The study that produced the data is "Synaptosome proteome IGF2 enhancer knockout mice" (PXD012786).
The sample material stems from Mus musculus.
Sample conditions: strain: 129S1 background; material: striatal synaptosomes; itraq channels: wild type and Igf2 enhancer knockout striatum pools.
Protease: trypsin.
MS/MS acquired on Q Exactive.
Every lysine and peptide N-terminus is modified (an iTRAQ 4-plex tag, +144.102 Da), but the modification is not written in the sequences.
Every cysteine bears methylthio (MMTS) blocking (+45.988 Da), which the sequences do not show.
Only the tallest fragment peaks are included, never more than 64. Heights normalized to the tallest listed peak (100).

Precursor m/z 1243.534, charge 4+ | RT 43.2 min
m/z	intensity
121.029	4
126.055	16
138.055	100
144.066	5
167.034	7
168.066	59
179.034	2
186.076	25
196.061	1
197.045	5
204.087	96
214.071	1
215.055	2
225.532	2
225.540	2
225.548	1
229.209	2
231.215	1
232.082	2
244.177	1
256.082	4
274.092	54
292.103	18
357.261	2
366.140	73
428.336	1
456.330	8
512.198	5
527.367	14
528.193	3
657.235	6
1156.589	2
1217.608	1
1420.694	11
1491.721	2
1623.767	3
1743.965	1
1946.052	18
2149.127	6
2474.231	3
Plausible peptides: {"VLVAPPSEEANTTK carrying about 3227 Da of N-glycan of unsettled composition": "90%"}
Matched peaks:
  1217.608 y(10)
  244.177 b(1)
  357.261 b(2)
  456.330 b(3)
  527.367 b(4)
  428.336 a(3)
  138.055 HexNAc fragment oxonium
  144.066 HexNAc fragment oxonium
  168.066 HexNAc-2H2O oxonium
  186.076 HexNAc-H2O oxonium
  204.087 HexNAc oxonium
  274.092 NeuAc-H2O oxonium
  292.103 NeuAc oxonium
  366.140 HexHexNAc oxonium
  512.198 HexHexNAcFuc oxonium
  528.193 Hex2HexNAc oxonium
  657.235 HexHexNAcNeuAc oxonium
  1156.589 Y3^2
  1743.965 Y0
  2474.231 Y4